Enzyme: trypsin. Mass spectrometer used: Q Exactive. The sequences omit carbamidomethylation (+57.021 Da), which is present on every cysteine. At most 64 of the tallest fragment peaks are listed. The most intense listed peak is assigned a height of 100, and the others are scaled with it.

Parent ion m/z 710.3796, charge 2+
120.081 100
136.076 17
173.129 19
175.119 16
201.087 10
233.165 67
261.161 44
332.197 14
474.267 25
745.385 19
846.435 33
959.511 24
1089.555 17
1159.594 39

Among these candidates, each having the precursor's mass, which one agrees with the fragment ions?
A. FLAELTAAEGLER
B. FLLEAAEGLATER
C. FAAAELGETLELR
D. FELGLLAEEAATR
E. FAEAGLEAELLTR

Candidate A. The counts of b and y ions that match are 8 for A, 4 for B, 1 for C, 1 for D and 1 for E.

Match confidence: 99%
Labelled peaks: 175.119 y1, 474.267 y4, 745.385 y7, 846.435 y8, 959.511 y9, 1159.594 y11, 261.161 b2, 332.197 b3, 233.165 a2, 201.087 AE internal, 120.081 imm(F)